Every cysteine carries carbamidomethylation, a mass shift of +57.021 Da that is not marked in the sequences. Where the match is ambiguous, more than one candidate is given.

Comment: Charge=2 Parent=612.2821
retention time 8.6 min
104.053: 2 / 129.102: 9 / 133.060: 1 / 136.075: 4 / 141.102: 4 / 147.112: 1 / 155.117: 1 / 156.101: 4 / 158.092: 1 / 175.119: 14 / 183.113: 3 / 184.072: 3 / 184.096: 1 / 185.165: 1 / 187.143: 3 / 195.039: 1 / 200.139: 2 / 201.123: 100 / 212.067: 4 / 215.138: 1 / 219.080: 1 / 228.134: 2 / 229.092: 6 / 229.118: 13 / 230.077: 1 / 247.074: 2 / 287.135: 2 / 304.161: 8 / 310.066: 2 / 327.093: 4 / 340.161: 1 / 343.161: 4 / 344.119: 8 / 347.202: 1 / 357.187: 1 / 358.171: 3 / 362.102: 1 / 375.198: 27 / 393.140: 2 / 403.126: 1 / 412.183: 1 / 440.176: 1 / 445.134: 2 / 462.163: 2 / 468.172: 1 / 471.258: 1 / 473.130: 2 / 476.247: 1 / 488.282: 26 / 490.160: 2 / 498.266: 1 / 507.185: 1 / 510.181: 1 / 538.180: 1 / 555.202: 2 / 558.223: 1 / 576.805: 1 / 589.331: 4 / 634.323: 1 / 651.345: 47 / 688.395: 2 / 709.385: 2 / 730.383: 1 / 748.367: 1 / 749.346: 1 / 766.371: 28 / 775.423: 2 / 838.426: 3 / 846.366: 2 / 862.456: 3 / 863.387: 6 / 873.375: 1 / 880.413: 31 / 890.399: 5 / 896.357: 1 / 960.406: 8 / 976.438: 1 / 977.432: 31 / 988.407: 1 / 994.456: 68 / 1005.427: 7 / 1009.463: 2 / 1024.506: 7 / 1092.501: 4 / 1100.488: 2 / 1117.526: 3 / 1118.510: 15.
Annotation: {"104.053": "imm. M", "158.092": "y1-NH3", "175.119": "y1", "219.080": "a2", "247.074": "b2", "347.202": "y3", "362.102": "b3", "476.247": "y4", "589.331": "y5", "688.395": "y6", "775.423": "y7", "862.456": "y8", "1092.501": "y10"}
Sequence: MDDSSVLEATR, probability 90%
Backbone bonds with an ion: 9 of 10; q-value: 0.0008; Order taken from the database: A9-T10
Probable second peptide in the scan: DINNDYLAER/2 at m/z 611.79, with b2 229.118, y2 304.161, b3 343.161, y3 375.198, y4 488.282, y5 651.345, y6 766.371, y7 880.413, y8 994.456

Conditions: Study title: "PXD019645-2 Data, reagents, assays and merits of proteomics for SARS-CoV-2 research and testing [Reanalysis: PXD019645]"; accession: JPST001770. Protease used: trypsin. Data acquired on Orbitrap Fusion Lumos.